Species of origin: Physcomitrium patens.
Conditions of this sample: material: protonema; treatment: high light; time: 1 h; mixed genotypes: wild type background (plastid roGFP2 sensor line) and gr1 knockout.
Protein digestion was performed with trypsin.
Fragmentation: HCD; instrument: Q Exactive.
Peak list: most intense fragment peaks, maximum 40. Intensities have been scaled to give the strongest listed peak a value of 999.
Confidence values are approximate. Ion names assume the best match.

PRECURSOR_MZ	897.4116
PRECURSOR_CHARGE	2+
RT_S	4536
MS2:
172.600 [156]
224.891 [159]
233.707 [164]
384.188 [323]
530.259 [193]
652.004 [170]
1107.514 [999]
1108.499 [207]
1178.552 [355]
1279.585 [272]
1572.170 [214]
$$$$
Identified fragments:
* 530.259 = y5
* 1107.514 = y10
* 1178.552 = y11
* 1279.585 = y12
* 384.188 = internal-PASQ
Leading candidate: MPASQTAPTSEYGPSNR
Conf.: 0.90
Other candidates: none
Calculated mass: 1792.8050 Da | Precursor error: +2.0 ppm | Backbone bonds with an ion: 4 of 16 | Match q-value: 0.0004 | Protein match: Reticulon-like protein (LOC112290458, A9RZ19) | Residues: 22-38 | Order taken from the database: M1-Q5, P8-Y12, G13-R17